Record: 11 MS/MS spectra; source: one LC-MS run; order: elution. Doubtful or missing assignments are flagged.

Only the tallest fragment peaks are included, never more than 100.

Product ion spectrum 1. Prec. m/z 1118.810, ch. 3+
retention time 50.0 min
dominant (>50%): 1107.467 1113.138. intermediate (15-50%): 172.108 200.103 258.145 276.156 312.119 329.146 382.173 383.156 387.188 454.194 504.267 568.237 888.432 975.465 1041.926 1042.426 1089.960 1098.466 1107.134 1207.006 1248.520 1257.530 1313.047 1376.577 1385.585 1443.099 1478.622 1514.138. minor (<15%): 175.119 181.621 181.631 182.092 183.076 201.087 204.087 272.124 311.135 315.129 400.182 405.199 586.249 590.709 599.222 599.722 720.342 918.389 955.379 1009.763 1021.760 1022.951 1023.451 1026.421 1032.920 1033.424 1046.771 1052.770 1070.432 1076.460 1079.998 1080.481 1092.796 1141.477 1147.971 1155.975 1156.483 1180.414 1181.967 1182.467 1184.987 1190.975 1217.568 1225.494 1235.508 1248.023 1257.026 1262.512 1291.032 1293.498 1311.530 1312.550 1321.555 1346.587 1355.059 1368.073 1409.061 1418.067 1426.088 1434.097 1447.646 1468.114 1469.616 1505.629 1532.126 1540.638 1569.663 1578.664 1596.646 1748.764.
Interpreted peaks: 1113.138 is precursor-NH3^3; 888.432 is y8; 329.146 is b3; 383.156 is b4-NH3; 312.119 is b3-NH3; 276.156 is y2; 200.103 is b2; 1313.047 is y24-NH3^2+i; 258.145 is y2-H2O; 975.465 is y9; 568.237 is b6-H2O; 1257.530 is y23^2+i; 454.194 is b5-NH3; 504.267 is y4; 387.188 is y3-H2O; 172.108 is a2; 382.173 is b4-H2O; 1248.520 is y23-NH3^2; 1376.577 is y25-NH3^2; 720.342 is y6; 182.092 is b2-H2O; 405.199 is y3; 311.135 is b3-H2O; 1293.498 is b12-NH3; 1156.483 is y21^2+i; 201.087 is int. AE; 1023.451 is y19^2+i; 1257.026 is y23^2; 1180.414 is b11-NH3; 400.182 is b4; 183.076 is b2-NH3; 1469.616 is y27-NH3^2; 1312.550 is y24-NH3^2; 1248.023 is y23-H2O^2; 1434.097 is y26-NH3^2; 1217.568 is y11; 586.249 is b6; 315.129 is int. ADQ; 1155.975 is y21^2; 1447.646 is y13; 272.124 is int. AEA; 1022.951 is y19^2
Likeliest peptide: QAEAADQQTTDLPAENGETENQSPASEVEEK plus a calcium ion in place of two protons (+37.947 Da), site not determined - 0.90
Organism: Cricetulus griseus

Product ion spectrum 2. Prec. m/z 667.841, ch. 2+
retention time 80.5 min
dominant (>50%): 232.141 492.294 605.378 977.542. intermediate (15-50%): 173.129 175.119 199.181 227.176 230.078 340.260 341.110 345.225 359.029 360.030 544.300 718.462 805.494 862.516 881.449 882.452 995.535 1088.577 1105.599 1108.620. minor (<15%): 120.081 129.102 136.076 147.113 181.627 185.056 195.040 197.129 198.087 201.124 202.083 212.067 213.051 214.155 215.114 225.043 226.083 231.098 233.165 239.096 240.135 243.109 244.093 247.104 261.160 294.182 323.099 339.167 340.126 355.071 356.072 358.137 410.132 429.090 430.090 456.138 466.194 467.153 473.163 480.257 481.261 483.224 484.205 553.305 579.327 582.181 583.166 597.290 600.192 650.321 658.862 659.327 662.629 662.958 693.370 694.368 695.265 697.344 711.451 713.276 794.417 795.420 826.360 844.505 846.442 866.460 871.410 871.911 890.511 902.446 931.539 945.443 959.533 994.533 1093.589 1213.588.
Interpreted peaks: 977.542 is y9; 492.294 is y4; 232.141 is y2; 605.378 is y5; 862.516 is y8; 227.176 is int. LL; 345.225 is y3; 199.181 is int. LL-CO; 718.462 is y6; 230.078 is b2; 544.300 is y10-H2O^2; 175.119 is y1; 173.129 is int. SL-CO; 1105.599 is y10; 341.110 is b3-NH3; 1088.577 is y10-NH3; 805.494 is y7; 358.137 is b3; 120.081 is Imm-F; 212.067 is b2-H2O; 201.124 is int. SL; 233.165 is int. LF-CO; 213.051 is b2-NH3; 261.160 is int. LF; 959.533 is y9-H2O; 659.327 is precursor-NH3^2; 202.083 is a2; 244.093 is int. QS[Formyl]; 226.083 is int. QS[Formyl]-H2O; 456.138 is b4-NH3; 473.163 is b4; 844.505 is y8-H2O; 243.109 is int. NQ; 553.305 is y10^2; 215.114 is y2-NH3; 340.126 is b3-H2O; 713.276 is b7-NH3; 600.192 is b6-NH3; 826.360 is b8-NH3
Likeliest peptide: DNQS[Formyl]GSLLFIGR - 0.90
Molecular formula: C57H91N17O20
Bonds covered: 10 of 11

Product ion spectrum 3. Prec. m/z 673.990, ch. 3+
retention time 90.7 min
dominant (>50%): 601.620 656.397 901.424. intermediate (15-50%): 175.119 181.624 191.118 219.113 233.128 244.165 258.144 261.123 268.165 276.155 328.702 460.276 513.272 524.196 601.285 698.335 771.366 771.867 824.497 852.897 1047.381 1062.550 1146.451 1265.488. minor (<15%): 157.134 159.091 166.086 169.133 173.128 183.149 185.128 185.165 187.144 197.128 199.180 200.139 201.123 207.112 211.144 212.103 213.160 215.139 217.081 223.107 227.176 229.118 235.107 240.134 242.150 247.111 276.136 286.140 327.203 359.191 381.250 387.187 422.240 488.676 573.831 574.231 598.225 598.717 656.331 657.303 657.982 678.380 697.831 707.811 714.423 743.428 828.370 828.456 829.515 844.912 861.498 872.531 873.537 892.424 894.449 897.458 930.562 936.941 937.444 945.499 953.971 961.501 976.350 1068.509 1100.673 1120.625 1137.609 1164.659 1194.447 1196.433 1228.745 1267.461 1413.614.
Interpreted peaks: 656.397 is y6; 901.424 is y16^2; 601.620 is y16^3+i; 191.118 is a2; 601.285 is y16^3; 771.867 is y14^2+i; 771.366 is y14^2; 328.702 is y6^2; 852.897 is y15^2; 258.144 is y2-H2O; 219.113 is b2; 460.276 is y4; 268.165 is int. AVP; 276.155 is y2; 1265.488 is b11; 698.335 is y13^2+i; 286.140 is int. DAV; 697.831 is y13^2; 937.444 is y17^2+i; 381.250 is int. PVAI; 936.941 is y17^2; 892.424 is y16-H2O^2; 1194.447 is b10
Likeliest peptide: FAPYFGMNEDAVPVAIEK plus a sodium ion in place of a proton (+21.982 Da), site not determined - 0.90
Organism: Cricetulus griseus

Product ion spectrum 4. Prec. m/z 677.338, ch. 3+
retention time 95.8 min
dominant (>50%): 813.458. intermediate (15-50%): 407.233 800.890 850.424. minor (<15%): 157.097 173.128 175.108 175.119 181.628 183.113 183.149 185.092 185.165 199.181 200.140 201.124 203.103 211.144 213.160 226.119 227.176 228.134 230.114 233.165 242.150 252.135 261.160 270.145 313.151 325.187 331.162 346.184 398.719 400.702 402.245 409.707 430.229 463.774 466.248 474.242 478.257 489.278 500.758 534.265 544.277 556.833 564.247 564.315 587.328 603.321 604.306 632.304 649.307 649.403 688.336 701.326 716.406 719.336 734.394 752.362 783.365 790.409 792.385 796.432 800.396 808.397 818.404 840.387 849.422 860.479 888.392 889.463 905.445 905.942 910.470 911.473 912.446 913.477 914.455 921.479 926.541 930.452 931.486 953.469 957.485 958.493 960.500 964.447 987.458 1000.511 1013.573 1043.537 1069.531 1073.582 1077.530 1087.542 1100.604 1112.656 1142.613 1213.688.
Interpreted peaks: none
Likeliest peptide: not identified

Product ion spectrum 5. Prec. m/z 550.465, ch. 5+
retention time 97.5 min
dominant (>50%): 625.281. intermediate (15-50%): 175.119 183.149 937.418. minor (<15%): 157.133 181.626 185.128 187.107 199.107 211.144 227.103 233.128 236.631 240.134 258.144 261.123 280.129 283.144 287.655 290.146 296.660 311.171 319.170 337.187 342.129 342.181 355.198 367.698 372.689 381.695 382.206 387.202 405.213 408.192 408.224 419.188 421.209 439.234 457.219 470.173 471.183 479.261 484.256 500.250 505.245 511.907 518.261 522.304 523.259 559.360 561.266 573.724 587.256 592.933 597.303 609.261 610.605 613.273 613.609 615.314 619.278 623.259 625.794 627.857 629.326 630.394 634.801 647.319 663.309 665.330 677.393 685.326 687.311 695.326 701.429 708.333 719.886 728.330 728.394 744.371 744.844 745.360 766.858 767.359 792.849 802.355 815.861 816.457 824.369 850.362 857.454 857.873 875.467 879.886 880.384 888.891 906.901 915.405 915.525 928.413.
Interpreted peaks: none
Likeliest peptide: none found

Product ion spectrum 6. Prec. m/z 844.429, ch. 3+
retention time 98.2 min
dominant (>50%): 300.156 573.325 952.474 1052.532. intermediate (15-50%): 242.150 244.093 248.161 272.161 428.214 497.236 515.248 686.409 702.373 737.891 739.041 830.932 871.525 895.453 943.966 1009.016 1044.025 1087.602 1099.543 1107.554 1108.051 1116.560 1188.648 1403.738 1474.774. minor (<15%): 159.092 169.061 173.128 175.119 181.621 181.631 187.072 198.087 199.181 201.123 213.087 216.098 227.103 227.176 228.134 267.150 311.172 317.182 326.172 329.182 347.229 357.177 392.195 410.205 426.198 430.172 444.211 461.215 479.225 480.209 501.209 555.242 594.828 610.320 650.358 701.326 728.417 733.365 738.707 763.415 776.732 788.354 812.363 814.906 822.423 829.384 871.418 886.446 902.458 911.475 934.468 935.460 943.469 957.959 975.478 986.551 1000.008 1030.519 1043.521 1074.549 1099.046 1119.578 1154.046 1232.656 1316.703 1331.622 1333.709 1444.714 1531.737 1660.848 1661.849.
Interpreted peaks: 1052.532 is y19^2; 300.156 is b3; 952.474 is y17^2; 573.325 is y5; 497.236 is b5-H2O; 1108.051 is y20-NH3^2; 272.161 is a3; 830.932 is y15^2; 1116.560 is y20^2; 1009.016 is y18^2; 1403.738 is y13; 1188.648 is y11; 871.525 is y8; 1044.025 is y19-NH3^2; 737.891 is y14^2; 686.409 is y6; 1474.774 is y14; 242.150 is int. LQ; 1087.602 is y10; 895.453 is y16^2; 515.248 is b5; 248.161 is y2; 943.966 is y17-NH3^2; 1107.554 is y20-H2O^2; 428.214 is b4; 244.093 is int. NE; 702.373 is y13^2; 216.098 is int. QS; 159.092 is Imm-W; 871.418 is b8; 430.172 is int. NEW; 986.551 is y9; 610.320 is b6-H2O; 347.229 is y3; 198.087 is int. QS-H2O; 1661.849 is y15+i; 311.172 is int. LQS-H2O; 501.209 is int. NEWA; 1660.848 is y15; 410.205 is b4-H2O; 943.469 is y17-H2O^2; 886.446 is y16-H2O^2; 1043.521 is y19-H2O^2; 444.211 is int. SINE; 326.172 is int. PEV; 201.123 is int. SI; 329.182 is int. LQS; 1316.703 is y12; 187.072 is b2; 173.128 is int. SI-CO; 594.828 is y11^2; 822.423 is y15-NH3^2; 228.134 is int. IN; 169.061 is b2-H2O; 357.177 is int. INE; 227.103 is int. PE; 1000.008 is y18-H2O^2
Likeliest peptide: S[Formyl]ALQSINEWASQTTDGKLPEVTK - 0.50; alternatively [Formyl]-SALQSINEWASQTTDGKLPEVTK - 0.40

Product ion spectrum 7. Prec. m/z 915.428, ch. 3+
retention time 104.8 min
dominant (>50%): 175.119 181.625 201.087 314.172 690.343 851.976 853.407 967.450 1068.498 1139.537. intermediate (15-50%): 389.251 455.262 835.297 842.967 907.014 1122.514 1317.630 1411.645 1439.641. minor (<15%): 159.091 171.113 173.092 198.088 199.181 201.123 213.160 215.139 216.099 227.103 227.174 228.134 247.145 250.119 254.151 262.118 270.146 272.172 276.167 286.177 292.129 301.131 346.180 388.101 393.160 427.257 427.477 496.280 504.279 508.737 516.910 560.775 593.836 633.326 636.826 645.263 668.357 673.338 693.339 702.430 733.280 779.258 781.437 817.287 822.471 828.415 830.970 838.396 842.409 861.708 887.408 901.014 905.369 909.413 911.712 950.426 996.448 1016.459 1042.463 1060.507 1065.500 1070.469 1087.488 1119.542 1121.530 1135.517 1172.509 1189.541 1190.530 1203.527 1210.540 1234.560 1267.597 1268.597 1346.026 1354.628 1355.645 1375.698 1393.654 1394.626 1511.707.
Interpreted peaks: 690.343 is y6; 1068.498 is y9; 853.407 is y7; 967.450 is y8; 175.119 is y1; 201.087 is b2; 1139.537 is y10; 314.172 is b3; 1411.645 is y13; 389.251 is y3; 1122.514 is y10-NH3; 504.279 is y4; 173.092 is a2; 950.426 is y8-NH3; 1394.626 is y13-NH3; 1087.488 is b9; 1121.530 is y10-H2O; 286.177 is a3; 393.160 is int. NMF; 1268.597 is y11+i; 276.167 is y2; 1267.597 is y11; 1070.469 is b9-NH3; 216.099 is int. SQ; 1234.560 is b10; 227.174 is int. IL; 633.326 is y5; 247.145 is int. FV; 301.131 is int. NW; 842.409 is b7; 1354.628 is y12; 215.139 is int. LT; 427.257 is b4; 159.091 is Imm-W; 198.088 is int. SQ-H2O; 199.181 is int. IL-CO
Likeliest peptide: AEILS[Formyl]NWNMFVGSQATNYGEDLTR - 0.75; alternatively other - 0.25

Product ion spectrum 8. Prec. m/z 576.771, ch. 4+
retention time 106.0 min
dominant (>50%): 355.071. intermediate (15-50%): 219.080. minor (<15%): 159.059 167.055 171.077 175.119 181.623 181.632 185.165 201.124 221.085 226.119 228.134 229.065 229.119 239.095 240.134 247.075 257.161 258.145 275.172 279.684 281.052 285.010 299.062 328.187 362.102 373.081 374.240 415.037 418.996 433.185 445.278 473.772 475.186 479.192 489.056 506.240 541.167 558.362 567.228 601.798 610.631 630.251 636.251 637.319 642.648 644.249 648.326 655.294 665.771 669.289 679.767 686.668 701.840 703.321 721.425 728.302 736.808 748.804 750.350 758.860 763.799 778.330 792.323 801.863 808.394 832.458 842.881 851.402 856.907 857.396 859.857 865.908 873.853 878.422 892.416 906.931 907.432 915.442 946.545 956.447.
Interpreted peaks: none
Likeliest peptide: no peptide assigned

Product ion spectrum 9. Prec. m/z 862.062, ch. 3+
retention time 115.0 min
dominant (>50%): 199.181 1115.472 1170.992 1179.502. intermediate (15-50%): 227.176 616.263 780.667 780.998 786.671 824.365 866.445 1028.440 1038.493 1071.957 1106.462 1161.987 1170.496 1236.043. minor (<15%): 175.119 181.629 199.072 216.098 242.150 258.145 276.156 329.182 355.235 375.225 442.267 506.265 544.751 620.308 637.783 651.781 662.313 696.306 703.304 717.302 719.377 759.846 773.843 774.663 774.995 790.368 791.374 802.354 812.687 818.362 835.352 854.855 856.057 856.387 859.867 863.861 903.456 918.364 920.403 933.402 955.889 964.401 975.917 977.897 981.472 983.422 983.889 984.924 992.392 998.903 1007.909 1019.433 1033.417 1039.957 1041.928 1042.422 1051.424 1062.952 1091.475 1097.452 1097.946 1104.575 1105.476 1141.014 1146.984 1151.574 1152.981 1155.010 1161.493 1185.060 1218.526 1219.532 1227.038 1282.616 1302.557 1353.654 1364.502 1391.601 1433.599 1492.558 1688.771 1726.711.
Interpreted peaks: 1115.472 is y20^2; 1179.502 is y21^2; 1170.992 is y21-NH3^2; 199.181 is a2; 1071.957 is y19^2; 227.176 is b2; 1170.496 is y21-H2O^2; 1236.043 is y22^2; 1106.462 is y20-H2O^2; 1038.493 is y9; 1028.440 is y18^2; 824.365 is y22^3; 866.445 is y7; 786.671 is y21^3; 920.403 is y16^2; 863.861 is y15^2; 355.235 is b3; 242.150 is int. LQ; 1151.574 is y10; 276.156 is y2; 620.308 is y5; 1353.654 is y12; 856.387 is precursor-NH3^3; 258.145 is y2-H2O; 984.924 is y17^2; 1062.952 is y19-H2O^2; 1227.038 is y22-H2O^2; 375.225 is y3; 1282.616 is y11; 1019.433 is y18-H2O^2; 719.377 is y6; 216.098 is int. QS; 856.057 is precursor-H2O^3; 981.472 is y8; 506.265 is y4; 442.267 is b4; 1433.599 is b13; 1726.711 is y15; 1302.557 is b12; 975.917 is y17-H2O^2; 835.352 is y14^2; 854.855 is y15-H2O^2; 329.182 is int. LQS
Likeliest peptide: ILQSSSEIGYDAMLGDFVNMVEK and a calcium ion in place of two protons (+37.947 Da), position not fixed by the fragments - 0.90

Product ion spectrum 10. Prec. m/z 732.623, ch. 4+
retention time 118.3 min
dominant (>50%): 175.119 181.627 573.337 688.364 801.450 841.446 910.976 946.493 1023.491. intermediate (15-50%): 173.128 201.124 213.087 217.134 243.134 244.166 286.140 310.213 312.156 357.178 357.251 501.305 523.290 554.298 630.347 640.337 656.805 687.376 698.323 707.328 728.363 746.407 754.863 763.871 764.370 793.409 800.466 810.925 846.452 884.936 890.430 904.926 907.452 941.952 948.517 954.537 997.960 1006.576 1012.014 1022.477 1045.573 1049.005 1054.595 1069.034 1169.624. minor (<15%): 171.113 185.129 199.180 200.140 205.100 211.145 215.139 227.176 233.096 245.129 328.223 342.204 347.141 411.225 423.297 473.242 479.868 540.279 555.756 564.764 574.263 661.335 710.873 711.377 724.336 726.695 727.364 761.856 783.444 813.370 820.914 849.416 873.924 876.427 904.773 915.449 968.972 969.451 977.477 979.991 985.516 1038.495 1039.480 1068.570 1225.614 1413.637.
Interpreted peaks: 801.450 is y7; 688.364 is y6; 175.119 is y1; 573.337 is y5; 698.323 is b13-H2O^2; 1045.573 is y9; 523.290 is y9^2; 707.328 is b13^2; 728.363 is precursor-NH3^4; 764.370 is b14^2+i; 941.952 is b17^2; 286.140 is b3; 948.517 is y8; 310.213 is int. TII-H2O; 884.936 is b16^2; 656.805 is b12^2; 763.871 is b14^2; 357.178 is int. IEN; 754.863 is b14-H2O^2; 342.204 is int. EVI; 171.113 is b2; 661.335 is y23^4; 1413.637 is b13; 783.444 is y7-H2O; 473.242 is int. PFLN[Deamidated]; 328.223 is int. TII; 876.427 is b16-NH3^2
Likeliest peptide: LGDPAEYAHMVQTIIENPFLN[Deamidated]GEVIR - 0.90
Molecular formula: C131H203N33O41S
Bonds covered: 12 of 25

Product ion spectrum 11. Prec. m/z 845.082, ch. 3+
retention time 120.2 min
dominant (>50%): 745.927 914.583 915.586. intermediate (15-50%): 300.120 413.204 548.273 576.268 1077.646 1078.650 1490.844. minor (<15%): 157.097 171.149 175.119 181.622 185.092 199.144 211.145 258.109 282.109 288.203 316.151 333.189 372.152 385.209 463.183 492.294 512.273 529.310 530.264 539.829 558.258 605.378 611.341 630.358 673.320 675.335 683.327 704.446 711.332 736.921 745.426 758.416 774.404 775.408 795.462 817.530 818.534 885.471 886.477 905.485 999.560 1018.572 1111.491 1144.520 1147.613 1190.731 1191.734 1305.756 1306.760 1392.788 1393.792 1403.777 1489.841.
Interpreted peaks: 905.485 is y8; 529.310 is y5; 175.119 is y1; 758.416 is y7; 630.358 is y6; 372.152 is b4; 1018.572 is y9; 1147.613 is y10; 1111.491 is b11; 711.332 is b7; 333.189 is y3
Likeliest peptide: N[Deamidated]GAQPLEDLDGFQELFQTPVGTR - 0.80; alternatively other - 0.20

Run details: Sampled organism(s): Cricetulus griseus. The sample: strain: CHO-K1GS (non-antibody producing); material: cell pellet; medium: CD FortiCHO with 4 mM L-glutamine; treatment: cycloheximide before harvest; dose: 100 µg/ml for 5 min; time: 96 h (exponential phase). Proteolysis was carried out with trypsin. Precursors were fragmented using HCD; instrument: Orbitrap Eclipse.